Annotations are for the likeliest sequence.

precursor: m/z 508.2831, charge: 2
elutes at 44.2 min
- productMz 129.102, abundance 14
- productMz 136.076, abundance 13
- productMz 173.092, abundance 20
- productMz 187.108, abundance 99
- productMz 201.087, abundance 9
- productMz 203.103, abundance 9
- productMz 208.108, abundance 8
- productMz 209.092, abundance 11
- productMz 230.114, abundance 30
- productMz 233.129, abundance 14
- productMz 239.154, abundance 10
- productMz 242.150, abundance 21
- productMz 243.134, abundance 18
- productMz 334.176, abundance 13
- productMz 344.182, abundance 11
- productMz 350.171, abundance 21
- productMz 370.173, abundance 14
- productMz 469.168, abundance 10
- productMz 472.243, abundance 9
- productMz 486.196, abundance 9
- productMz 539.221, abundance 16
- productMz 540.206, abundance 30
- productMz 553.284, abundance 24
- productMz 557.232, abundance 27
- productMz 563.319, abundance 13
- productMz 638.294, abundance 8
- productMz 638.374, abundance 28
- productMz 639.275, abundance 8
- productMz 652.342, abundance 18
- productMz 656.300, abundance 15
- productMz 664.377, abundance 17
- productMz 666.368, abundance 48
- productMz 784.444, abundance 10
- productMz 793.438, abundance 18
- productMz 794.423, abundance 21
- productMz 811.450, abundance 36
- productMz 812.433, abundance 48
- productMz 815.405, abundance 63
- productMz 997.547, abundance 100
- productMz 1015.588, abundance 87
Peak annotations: 187.108 y_2 | 208.108 b_2-H2O | 209.092 b_2-NH3 | 334.176 y_3 | 563.319 y_5 | 664.377 b_6-H2O | 811.450 b_7-H2O | 812.433 b_7-NH3
ID: QPVQTKFPA
Conf.: 0.90
Modifications: none | Formula: C47H74N12O13 | Calculated monoisotopic mass: 1014.5498 Da | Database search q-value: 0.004 | From protein: Tight junction protein 1 (TJP1, Q07157) | Taxon: Homo sapiens | Residues whose order the peaks leave open: Q1-Q4, T5-K6, P8-A9

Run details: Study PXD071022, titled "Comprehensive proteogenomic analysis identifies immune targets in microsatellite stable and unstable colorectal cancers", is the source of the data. The sample was obtained from Homo sapiens. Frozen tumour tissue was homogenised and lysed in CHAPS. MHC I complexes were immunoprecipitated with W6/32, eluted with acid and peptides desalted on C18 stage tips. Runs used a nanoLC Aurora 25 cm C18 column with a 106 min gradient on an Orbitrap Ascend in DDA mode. Sample details: material: primary tumor tissue (large intestine); clinical group: mucinous adenocarcinoma; extract: HLA class I peptides (W6/32 immunoprecipitation). Digestion protocol: none (no protease). The peptides were measured on Orbitrap Ascend.